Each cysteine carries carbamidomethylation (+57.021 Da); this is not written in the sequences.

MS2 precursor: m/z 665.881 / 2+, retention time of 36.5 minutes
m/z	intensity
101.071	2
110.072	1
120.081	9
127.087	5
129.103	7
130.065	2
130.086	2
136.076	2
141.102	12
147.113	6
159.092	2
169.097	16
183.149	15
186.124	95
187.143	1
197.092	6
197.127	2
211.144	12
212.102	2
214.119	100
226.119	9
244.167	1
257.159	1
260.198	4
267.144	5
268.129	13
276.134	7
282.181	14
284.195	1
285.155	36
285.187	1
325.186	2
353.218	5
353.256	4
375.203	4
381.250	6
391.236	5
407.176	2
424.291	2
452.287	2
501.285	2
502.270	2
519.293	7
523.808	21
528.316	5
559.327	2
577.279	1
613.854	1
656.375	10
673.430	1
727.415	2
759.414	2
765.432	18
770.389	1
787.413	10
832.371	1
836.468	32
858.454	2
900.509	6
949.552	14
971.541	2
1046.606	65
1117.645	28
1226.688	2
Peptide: NVAPLAVFQMLK
Confidence in the match: 99%
Modified residues: none | Share of listed intensity explained: 89% | Cleavages seen: 9 of 11 | Observed mass: 1329.747 Da | Residues the ladder does not order: N1-V2, V7-F8
Assigned peaks: 147.113 [y1] | 260.198 [y2] | 391.236 [y3] | 519.293 [y4] | 765.432 [y6] | 836.468 [y7] | 949.552 [y8] | 1046.606 [y9] | 523.808 [y9^2+] | 1117.645 [y10] | 559.327 [y10^2+] | 214.119 [b2] | 285.155 [b3] | 129.103 [y1-H2O] | 130.086 [y1-NH3] | 501.285 [y4-H2O] | 502.270 [y4-NH3] | 197.092 [b2-NH3] | 267.144 [b3-H2O] | 268.129 [b3-NH3] | 186.124 [a2] | 257.159 [a3] | 141.102 [internal AP-CO] | 169.097 [internal AP] | 183.149 [internal PL-CO] | 211.144 [internal PL] | 276.134 [internal FQ] | 282.181 [internal APL] | 284.195 [internal LAV] | 353.218 [internal APLA] | 375.203 [internal VFQ] | 381.250 [internal VAPL] | 407.176 [internal FQM] | 528.316 [internal PLAVF] | 656.375 [internal PLAVFQ] | 101.071 [imm(Q)] | 120.081 [imm(F)]

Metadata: Derived from Homo sapiens. Recorded for this sample: run type: fraction series; strain: Hep3B; material: cells; health: hepatocellular carcinoma; method: Q Exactive, data-dependent LC-MS/MS; fraction: fraction 21. The peptide ions were fragmented by HCD.